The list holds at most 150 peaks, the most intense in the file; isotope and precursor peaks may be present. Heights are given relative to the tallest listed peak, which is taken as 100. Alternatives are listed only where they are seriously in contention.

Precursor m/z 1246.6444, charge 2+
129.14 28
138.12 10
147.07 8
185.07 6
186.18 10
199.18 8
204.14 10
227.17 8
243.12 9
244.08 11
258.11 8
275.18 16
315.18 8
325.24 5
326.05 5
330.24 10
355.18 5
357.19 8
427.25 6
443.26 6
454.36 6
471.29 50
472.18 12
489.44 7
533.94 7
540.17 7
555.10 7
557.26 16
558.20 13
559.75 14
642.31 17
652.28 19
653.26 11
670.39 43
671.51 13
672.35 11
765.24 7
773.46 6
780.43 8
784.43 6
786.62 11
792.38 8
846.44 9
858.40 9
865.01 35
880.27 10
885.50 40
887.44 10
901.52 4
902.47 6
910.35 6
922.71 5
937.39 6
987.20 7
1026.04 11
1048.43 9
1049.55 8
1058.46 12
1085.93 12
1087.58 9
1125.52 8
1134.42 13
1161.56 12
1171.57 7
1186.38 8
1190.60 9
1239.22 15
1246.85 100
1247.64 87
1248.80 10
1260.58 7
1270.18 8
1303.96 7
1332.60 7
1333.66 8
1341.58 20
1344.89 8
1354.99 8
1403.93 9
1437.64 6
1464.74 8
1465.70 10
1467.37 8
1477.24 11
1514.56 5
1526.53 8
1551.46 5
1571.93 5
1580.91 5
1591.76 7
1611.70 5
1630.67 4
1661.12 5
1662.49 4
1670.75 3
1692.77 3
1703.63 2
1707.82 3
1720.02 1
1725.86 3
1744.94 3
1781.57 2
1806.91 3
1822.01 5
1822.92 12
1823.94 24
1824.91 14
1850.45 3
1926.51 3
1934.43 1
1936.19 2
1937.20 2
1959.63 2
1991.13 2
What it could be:
1. INSGGKLPNFGFVIFDDAEPVQK (confidence 0.99)
Mods: none; Order not shown by the fragments: I1-S3, G4-K6, G11-F12, A18-E19, P20-V21
Ion assignments:
129.14  y1-H2O
147.07  y1
258.11  y2-NH3
275.18  y2
315.18  b3
355.18  b4-NH3
357.19  y3-NH3
471.29  y4
472.18  y4 iso1
557.26  b6
642.31  a7
652.28  b7-H2O
670.39  b7
901.52  y8
1048.43  y9
1161.56  y10
1260.58  y11
1464.74  y13
1591.76  b15
1611.70  y14
1707.82  y15-H2O
1725.86  y15
1822.01  b17
1822.92  y16

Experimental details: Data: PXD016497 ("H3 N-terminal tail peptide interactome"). Species sampled: Xenopus laevis. The sample: material: egg extract; extract: biotinylated H3.3 N-terminal tail peptide pull-down, streptavidin beads. Proteolysis: trypsin. MS/MS on Orbitrap Fusion, fragmentation by HCD. Fragment masses are of low resolution, good to about 0.5 m/z.